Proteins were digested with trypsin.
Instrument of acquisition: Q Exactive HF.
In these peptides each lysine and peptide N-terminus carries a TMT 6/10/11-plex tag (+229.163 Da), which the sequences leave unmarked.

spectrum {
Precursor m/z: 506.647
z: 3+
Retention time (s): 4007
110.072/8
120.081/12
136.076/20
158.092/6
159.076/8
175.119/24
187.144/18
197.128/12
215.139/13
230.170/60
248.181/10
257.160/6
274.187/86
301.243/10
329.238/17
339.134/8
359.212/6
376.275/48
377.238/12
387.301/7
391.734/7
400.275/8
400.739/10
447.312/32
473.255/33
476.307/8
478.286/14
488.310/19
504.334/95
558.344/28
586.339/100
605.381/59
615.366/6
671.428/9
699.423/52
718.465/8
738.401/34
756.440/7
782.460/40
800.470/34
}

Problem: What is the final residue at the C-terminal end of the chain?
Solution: That is lysine (K).

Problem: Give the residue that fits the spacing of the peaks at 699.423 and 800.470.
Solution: Spacing 101.047 -> threonine (T), residue mass 101.048.

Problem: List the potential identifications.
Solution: EGGLLTLTGAK
Probability correct: 99%

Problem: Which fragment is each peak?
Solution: 376.275 [y1] | 447.312 [y2] | 504.334 [y3] | 605.381 [y4] | 718.465 [y5] | 359.212 [b1] | 473.255 [b3] | 586.339 [b4] | 699.423 [b5] | 800.470 [b6] | 782.460 [b6-18] | 558.344 [a4] | 671.428 [a5] | 159.076 [int. TG] | 187.144 [int. LT-28] | 197.128 [int. LT-18] | 215.139 [int. LT] | 230.170 [cleaved tag]

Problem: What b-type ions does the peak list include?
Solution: b1, b3, b4, b5 and b6.